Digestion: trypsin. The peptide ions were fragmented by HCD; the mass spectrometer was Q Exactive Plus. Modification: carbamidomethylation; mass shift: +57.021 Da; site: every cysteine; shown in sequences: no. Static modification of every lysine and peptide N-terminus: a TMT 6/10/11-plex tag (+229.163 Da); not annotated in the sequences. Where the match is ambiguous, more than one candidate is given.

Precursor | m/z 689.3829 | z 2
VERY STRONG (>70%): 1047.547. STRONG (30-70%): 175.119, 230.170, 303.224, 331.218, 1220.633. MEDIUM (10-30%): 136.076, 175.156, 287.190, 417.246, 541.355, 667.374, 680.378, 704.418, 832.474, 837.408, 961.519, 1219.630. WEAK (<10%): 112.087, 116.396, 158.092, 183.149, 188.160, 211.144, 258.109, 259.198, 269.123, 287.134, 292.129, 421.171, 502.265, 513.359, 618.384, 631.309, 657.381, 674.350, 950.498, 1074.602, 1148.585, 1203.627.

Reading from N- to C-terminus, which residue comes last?
R (arginine).

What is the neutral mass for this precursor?
1376.751 Da, obtained as 2 × (m/z − 1.00728).

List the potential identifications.
TPLYQELER
Match confidence: 0.99

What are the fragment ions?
[(1047.547, "y_8"), (230.170, "tag ion"), (331.218, "b_1"), (175.119, "y_1"), (303.224, "a_1"), (961.519, "b_6"), (541.355, "b_3"), (417.246, "y_3"), (704.418, "b_4"), (832.474, "b_5"), (680.378, "prec-H2O++"), (136.076, "immonium Y"), (837.408, "y_6"), (183.149, "internal PL-CO"), (211.144, "internal PL"), (950.498, "y_7"), (158.092, "y_1-NH3"), (1074.602, "b_7"), (112.087, "immonium R-NH3"), (292.129, "internal YQ"), (513.359, "a_3"), (631.309, "internal PLYQE"), (287.134, "y_2-NH3"), (421.171, "internal YQE"), (502.265, "internal PLYQ"), (674.350, "y_5"), (258.109, "internal QE")]

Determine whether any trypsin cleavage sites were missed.
None.

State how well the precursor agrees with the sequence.
Calculated m/z: 689.3824; error: +0.7 ppm.

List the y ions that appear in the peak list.
y1, y3, y5, y6, y7 and y8.

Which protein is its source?
Carboxypeptidase M (CPM, E1C041), residues 412 to 420.